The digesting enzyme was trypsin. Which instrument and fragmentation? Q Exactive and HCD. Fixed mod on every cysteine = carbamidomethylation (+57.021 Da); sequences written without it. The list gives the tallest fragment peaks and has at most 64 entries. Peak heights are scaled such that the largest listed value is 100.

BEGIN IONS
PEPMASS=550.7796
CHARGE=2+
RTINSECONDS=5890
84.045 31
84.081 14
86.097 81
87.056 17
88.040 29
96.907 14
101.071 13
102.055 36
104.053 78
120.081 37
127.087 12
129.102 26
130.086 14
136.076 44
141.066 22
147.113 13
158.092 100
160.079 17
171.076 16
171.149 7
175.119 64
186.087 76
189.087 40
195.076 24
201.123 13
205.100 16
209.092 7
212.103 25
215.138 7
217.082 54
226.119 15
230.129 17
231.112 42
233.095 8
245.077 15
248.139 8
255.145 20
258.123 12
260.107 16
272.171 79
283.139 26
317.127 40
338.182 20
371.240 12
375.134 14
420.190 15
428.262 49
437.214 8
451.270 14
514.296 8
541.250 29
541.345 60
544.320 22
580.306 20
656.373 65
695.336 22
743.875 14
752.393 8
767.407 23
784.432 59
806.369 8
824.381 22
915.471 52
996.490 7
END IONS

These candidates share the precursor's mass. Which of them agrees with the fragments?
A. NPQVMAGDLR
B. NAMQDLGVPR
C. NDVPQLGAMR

NAMQDLGVPR, choice B. Series b and y, matched ions: 2 for A, 10 for B and 2 for C.

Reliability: secure
Labelled peaks:
175.12	y1
272.17	y2
371.24	y3
428.26	y4
541.35	y5
656.37	y6
784.43	y7
915.47	y8
186.09	b2
317.13	b3
255.15	y2-NH3
767.41	y7-NH3
87.06	a1
158.09	a2
260.11	int MQ
375.13	int MQD
84.05	immonium Q-NH3
86.10	immonium L/I
88.04	immonium D
101.07	immonium Q
104.05	immonium M